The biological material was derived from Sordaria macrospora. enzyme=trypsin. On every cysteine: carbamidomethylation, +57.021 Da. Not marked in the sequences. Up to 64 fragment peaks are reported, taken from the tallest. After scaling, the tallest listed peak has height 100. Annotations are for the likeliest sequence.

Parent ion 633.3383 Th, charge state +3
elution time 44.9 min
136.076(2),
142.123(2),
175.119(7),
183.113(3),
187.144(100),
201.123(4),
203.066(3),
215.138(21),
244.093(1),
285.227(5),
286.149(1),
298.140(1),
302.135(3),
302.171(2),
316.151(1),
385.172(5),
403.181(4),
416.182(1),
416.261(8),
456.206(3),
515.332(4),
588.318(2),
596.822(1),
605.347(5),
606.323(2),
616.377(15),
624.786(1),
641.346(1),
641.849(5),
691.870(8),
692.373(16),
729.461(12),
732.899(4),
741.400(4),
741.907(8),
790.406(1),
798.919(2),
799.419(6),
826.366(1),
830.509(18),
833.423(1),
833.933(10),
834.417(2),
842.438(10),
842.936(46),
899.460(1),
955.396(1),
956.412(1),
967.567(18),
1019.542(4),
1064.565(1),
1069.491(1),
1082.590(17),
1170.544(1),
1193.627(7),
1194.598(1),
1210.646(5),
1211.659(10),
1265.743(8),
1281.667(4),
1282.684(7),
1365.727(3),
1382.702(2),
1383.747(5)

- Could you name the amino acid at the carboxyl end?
  R (arginine).

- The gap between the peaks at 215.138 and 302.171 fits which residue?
  Observed difference: 87.033. Matching residue: serine (S). Residue mass: 87.032.

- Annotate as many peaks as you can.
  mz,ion
175.12,y1 +R
416.26,y3 +LQ
515.33,y4 +V
616.38,y5 +T
729.46,y6 +I
830.51,y7 +T
967.57,y8 +H
1082.59,y9 +D
1210.65,y10 +Q
641.35,y11²⁺ +A
691.87,y12²⁺ +T
741.40,y13²⁺ +V
798.92,y14²⁺ +D
842.44,y15²⁺ +S
215.14,b2 +TL
302.17,b3 +S
286.15,y2-NH3
1193.63,y10-NH3
596.82,y10-H2O²⁺
732.90,y13-NH3²⁺
790.41,y14-NH3²⁺
833.42,y15-H2O²⁺
187.14,a2
183.11,int(LS-H2O)
201.12,int(LS)
203.07,int(SD)
244.09,int(QD)
298.14,int(LSD-H2O)
302.14,int(SDV)
316.15,int(LSD)
403.18,int(SDVT)

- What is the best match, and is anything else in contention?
  TLSDVTAQDHTITVLQR, 99%

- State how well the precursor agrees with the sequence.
  m/z (calc) = 633.3374; error = +1.4 ppm.

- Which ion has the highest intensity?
  That peak, m/z 187.144, is a2: the first 2 residues (TL), charge 1+, minus CO.

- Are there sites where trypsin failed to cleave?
  None.